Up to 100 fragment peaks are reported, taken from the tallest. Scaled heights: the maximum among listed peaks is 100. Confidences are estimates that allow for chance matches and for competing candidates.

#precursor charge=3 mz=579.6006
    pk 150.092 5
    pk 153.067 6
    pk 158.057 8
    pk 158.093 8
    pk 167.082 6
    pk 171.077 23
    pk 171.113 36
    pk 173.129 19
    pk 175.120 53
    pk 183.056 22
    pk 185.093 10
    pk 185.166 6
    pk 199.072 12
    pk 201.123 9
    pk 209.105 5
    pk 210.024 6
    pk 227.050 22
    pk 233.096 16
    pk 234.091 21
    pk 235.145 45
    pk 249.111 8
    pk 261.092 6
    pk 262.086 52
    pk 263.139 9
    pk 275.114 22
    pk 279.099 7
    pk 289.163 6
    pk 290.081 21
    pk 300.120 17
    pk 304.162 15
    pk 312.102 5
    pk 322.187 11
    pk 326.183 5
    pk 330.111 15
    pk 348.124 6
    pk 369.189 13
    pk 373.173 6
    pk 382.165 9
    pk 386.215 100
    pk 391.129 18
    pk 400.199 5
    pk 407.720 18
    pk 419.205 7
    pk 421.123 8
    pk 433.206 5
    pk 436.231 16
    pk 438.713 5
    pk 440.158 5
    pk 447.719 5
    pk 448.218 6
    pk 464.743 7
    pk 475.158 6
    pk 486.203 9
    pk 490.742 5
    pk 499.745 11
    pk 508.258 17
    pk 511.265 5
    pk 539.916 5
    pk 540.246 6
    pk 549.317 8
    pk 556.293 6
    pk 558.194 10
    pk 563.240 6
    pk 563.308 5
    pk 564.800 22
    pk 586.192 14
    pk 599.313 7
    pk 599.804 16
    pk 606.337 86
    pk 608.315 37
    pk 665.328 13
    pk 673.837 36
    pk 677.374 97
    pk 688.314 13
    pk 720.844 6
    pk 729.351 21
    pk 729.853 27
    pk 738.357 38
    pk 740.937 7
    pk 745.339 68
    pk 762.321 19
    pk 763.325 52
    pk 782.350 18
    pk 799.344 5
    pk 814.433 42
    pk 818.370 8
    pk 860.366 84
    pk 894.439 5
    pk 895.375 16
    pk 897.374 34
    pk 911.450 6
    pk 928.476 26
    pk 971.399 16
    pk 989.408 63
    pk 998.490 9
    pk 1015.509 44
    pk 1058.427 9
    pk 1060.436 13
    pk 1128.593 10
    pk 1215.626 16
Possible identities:
  TC[Carbamidomethyl]EMSLSNHAGINFR (high)
Modified residues: carbamidomethylation on C2
Monoisotopic mass: 1735.7770 Da
Precursor neutral mass: 1735.780 Da
Annotation:
y1	175.120
y2	322.187
y3	436.231
y4	549.317
y5	606.337
y6	677.374
y7	814.433
y7 2+	407.720
y8	928.476
y8 2+	464.743
y9	1015.509
y9 2+	508.258
y10	1128.593
y10 2+	564.800
y11	1215.626
y11 2+	608.315
y12 2+	673.837
y13 2+	738.357
y14 2+	818.370
b2	262.086
b3	391.129
y1-NH3	158.093
y3-NH3	419.205
y8-NH3	911.450
y9-NH3	998.490
y9-NH3 2+	499.745
y11-H2O 2+	599.313
y11-NH3 2+	599.804
y12-NH3 2+	665.328
y13-H2O 2+	729.351
a2	234.091
int GI	171.113
int SL-CO	173.129
int SL	201.123
int HA	209.105
int EM-CO	233.096
int EM	261.092
int C[Carbamidomethyl]E	290.081
int EMS-H2O	330.111
int EMS	348.124
int C[Carbamidomethyl]EM	421.123
y13-H2O 2+ M+1	729.853

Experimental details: Organism of origin: Chlamydomonas reinhardtii. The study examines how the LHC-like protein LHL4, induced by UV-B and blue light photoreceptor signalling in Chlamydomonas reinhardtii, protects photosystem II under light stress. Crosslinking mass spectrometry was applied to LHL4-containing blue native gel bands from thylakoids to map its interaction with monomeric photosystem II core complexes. Enzymatic digestion was performed using trypsin. Acquired on Orbitrap Exploris 480.